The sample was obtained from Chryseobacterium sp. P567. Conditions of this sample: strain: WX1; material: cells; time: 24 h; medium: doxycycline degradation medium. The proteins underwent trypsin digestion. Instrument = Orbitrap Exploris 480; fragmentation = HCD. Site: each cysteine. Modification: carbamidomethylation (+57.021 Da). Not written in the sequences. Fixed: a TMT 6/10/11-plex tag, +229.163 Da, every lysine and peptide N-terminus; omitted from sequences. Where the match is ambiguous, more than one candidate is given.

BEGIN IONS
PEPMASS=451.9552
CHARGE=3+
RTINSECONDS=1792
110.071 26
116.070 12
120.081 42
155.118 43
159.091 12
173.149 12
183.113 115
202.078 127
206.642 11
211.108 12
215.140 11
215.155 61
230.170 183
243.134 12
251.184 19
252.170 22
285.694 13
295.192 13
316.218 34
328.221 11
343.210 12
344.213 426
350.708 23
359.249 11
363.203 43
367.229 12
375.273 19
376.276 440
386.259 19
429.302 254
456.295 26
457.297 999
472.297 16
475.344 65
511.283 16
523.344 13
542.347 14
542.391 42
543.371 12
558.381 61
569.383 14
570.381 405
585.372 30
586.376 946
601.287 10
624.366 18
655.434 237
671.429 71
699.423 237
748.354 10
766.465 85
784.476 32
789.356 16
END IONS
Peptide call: NILEPT(-h2o)VK
Conf.: 0.90
Theoretical neutral mass: 1352.8433 Da
Mass error: +0.3 ppm
Backbone bonds with an ion: 7 of 7
Observed mass: 1352.844 Da
Stretches of unproven order: none
Peak labels: 155.118 = internal-T(-h2o)V-CO, 183.113 = internal-T(-h2o)V, 215.140 = internal-LE-CO, 230.170 = whole tag, 243.134 = internal-LE, 316.218 = a1, 328.221 = y4^2, 344.213 = b1, 359.249 = y1-NH3, 376.276 = y1, 429.302 = a2, 457.297 = b2, 475.344 = y2, 542.391 = a3, 558.381 = y3, 570.381 = b3, 655.434 = y4, 671.429 = a4, 699.423 = b4, 766.465 = y5-H2O, 784.476 = y5